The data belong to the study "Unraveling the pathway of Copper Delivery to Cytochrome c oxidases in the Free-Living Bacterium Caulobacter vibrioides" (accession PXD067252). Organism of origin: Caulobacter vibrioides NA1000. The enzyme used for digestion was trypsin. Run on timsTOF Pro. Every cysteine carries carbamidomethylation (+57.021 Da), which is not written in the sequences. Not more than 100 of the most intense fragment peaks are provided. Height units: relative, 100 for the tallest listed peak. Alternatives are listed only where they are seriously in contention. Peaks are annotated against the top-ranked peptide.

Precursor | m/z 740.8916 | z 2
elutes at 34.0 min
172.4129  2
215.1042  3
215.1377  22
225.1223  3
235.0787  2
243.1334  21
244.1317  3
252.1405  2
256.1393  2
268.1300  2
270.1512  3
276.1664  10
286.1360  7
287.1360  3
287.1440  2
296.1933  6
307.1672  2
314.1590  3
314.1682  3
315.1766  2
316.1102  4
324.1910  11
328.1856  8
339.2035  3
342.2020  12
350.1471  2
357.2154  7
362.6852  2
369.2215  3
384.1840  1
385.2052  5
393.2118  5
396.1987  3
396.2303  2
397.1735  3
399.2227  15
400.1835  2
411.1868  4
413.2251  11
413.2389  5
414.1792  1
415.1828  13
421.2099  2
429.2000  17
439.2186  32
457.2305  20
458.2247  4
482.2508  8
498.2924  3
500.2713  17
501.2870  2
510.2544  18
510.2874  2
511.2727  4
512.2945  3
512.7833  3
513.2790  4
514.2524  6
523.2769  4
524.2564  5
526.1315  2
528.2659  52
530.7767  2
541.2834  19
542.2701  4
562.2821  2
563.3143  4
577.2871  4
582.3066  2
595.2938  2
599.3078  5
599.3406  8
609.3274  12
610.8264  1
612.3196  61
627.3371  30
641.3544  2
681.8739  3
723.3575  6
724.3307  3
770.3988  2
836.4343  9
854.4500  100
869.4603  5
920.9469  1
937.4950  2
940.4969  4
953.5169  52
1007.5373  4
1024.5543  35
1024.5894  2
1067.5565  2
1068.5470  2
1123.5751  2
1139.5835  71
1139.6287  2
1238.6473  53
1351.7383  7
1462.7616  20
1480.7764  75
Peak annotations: y2 (276.17), y3 (413.23), y4 (541.28), y5 (612.32), y7 (854.45), y8 (953.52), y9 (1024.55), y9^2 (512.78), y10 (1139.58), y11 (1238.65), y12 (1351.74), b2 (243.13), b3 (342.20), b4 (457.23), b5 (528.27), b6 (627.34), b8 (869.46), b9 (940.50), b10 (1068.55), y3-17 (396.20), y4-18 (523.28), y4-17 (524.26), y5-17 (595.29), y6-18 (723.36), y6-17 (724.33), y7-18 (836.43), y11-18^2 (610.83), b2-18 (225.12), b3-18 (324.19), b4-18 (439.22), b5-18 (510.25), b6-18 (609.33), a2 (215.14), a5 (500.27), a6 (599.34), parent (1480.78), internal VD (215.10), internal LEA (314.17), internal LVD (328.19), internal VDAV (385.21), internal LVDA (399.22), internal AVLE (413.24)
Top hit: ELVDAVLEAQHTR, near certain
Monoisotopic mass: 1479.7682 Da
Mass error: +0.3 ppm
Backbone bonds with an ion: 10 of 12
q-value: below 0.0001
Organism: Caulobacter vibrioides
Neutral mass: 1479.769 Da